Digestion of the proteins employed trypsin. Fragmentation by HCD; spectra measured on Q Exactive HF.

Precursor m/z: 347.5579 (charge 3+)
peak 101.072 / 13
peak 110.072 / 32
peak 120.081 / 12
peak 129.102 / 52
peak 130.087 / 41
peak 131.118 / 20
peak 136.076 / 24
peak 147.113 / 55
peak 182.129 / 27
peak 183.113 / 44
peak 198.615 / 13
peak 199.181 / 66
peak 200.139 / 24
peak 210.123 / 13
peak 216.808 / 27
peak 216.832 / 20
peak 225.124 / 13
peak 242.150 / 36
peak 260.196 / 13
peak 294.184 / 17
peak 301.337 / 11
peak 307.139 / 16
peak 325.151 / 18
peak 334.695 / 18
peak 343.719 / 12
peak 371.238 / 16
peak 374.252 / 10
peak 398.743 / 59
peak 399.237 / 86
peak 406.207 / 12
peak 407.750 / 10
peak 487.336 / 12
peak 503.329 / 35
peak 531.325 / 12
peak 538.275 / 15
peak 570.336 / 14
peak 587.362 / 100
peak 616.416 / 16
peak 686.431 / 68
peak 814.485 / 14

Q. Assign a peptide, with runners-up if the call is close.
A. IIQVGNRIK (confidence 99%)

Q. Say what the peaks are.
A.
101.072  imm. Q
129.102  y1-H2O
130.087  y1-NH3
147.113  y1
199.181  a2
200.139  y3-NH3++
242.150  int(IQ)
260.196  y2
294.184  y5++
343.719  y6++
399.237  y7-NH3++
407.750  y7++
570.336  y5-NH3
587.362  y5
686.431  y6
814.485  y7

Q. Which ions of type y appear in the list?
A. y1, y2, y5, y6 and y7.

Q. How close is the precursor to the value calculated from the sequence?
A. From the calculated m/z, 347.5573, an error of +1.6 ppm follows.

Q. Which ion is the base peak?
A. That peak, m/z 587.362, is y5: the last 5 residues (GNRIK), charge 1+.

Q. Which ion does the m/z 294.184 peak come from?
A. You are looking at y5++ at m/z 294.184, which corresponds to the last 5 residues (GNRIK), charge 2+.